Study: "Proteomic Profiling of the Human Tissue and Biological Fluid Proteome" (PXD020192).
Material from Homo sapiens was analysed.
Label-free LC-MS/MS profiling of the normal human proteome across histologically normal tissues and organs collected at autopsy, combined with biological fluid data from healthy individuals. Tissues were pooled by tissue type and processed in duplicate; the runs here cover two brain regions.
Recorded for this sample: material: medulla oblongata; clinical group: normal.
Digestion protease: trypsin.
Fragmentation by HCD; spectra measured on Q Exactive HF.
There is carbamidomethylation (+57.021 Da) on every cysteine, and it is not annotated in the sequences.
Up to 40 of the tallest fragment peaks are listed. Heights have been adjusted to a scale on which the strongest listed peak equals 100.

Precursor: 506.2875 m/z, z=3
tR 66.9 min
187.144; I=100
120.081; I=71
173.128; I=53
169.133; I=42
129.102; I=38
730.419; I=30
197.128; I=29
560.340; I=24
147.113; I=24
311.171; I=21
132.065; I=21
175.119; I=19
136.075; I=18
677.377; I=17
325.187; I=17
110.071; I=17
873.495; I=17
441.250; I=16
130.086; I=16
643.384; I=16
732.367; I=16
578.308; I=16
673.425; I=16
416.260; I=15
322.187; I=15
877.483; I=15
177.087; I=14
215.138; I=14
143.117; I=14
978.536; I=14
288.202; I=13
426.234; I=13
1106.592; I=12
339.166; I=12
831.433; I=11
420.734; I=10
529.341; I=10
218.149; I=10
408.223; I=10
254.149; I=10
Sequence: TIPVQTFSNLQIR 0.99
Elemental formula: C68H113N19O20 | Matched intensity: 45% | Protein: Glial fibrillary acidic protein (GFAP, P14136)
Assignments: 175.119 y1, 288.202 y2, 416.260 y3, 529.341 y4, 643.384 y5, 730.419 y6, 877.483 y7, 978.536 y8, 1106.592 y9, 215.138 b2, 197.128 b2-H2O, 187.144 a2, 325.187 internal PVQ, 426.234 internal PVQT, 120.081 Imm-F